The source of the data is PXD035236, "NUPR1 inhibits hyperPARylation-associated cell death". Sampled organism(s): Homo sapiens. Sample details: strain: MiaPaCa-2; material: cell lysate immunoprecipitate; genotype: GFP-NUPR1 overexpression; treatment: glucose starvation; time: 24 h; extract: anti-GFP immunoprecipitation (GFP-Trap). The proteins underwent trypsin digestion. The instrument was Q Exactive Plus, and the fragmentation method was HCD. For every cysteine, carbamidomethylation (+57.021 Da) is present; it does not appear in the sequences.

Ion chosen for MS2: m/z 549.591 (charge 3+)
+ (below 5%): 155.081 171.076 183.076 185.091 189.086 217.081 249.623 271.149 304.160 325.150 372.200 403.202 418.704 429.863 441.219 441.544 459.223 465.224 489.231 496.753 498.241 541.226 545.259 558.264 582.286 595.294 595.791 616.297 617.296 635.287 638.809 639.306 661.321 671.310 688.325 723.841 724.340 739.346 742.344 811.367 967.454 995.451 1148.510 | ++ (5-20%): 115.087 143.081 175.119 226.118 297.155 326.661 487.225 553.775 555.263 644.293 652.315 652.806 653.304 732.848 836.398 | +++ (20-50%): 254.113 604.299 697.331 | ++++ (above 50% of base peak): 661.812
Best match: EAAAN[-17.0265]TNRPSPGGHER
Match confidence: likely
Other possibilities: none close
Observed mass: 1645.751 Da
Fragment matches: 115.087 is internal AA-CO | 143.081 is internal AA | 155.081 is internal PG | 175.119 is y1 | 183.076 is b2-H2O | 185.091 is internal PS | 249.623 is y4(2+) | 254.113 is b3-H2O | 271.149 is internal NR | 304.160 is y2 | 325.150 is b4-H2O | 326.661 is y6(2+) | 372.200 is internal TNR | 418.704 is y8(2+) | 441.219 is y3 | 496.753 is y9(2+) | 498.241 is y4 | 541.226 is b6 | 545.259 is y10-NH3(2+) | 553.775 is y10(2+) | 555.263 is y5 | 595.294 is y11-H2O(2+) | 595.791 is y11-NH3(2+) | 604.299 is y11(2+) | 635.287 is y6-NH3 | 644.293 is y12-NH3(2+) | 652.315 is y6 | 652.806 is y12(2+) | 688.325 is y13(2+) | 723.841 is y14(2+) | 724.340 is y14(2+) iso1 | 739.346 is y7 | 811.367 is b8 | 836.398 is y8 | 967.454 is a10 | 995.451 is b10